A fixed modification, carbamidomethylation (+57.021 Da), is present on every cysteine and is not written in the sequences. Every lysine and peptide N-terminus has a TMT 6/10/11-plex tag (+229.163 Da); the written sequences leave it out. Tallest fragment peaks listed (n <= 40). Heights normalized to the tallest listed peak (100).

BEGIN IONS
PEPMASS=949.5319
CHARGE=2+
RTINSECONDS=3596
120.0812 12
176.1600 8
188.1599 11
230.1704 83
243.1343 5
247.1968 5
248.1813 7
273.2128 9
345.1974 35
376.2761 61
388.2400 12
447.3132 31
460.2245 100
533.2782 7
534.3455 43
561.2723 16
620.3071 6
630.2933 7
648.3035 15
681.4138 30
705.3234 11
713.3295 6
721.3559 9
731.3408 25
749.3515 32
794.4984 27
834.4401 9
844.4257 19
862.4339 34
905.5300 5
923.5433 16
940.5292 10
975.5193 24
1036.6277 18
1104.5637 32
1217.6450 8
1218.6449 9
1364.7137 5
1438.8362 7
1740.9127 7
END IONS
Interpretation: DDTSTILELFSAK [0.99]
Modifications: only the fixed ones; Molecular formula: C79[13C]8H142N16[15N]2O28; Matched intensity: 91%; Bonds covered: 12 of 12; From protein: Titin (Ttn, A2ASS6); Species: Mus musculus; Precursor neutral mass: 1897.049 Da; Residues the ladder does not order: none
Fragment ions:
460.2245 → b2
230.1704 → cleaved tag
376.2761 → y1
534.3455 → y3
345.1974 → b1
862.4339 → b6
1104.5637 → b8
749.3515 → b5
447.3132 → y2
681.4138 → y4
794.4984 → y5
731.3408 → b5-H2O
975.5193 → b7
844.4257 → b6-H2O
1036.6277 → y7
561.2723 → b3
923.5433 → y6
648.3035 → b4
120.0812 → imm(F)
940.5292 → parent-H2O 2+
834.4401 → a6
721.3559 → a5
1218.6449 → b9 isotope
1217.6450 → b9
630.2933 → b4-H2O
533.2782 → a3
1438.8362 → y11
620.3071 → a4
243.1343 → LE internal
905.5300 → y6-H2O
1364.7137 → b10

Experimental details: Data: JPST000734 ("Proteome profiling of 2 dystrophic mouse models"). In terms of species, the sample is from Mus musculus. For digestion, trypsin was used. Precursors were fragmented using HCD; instrument: Q Exactive.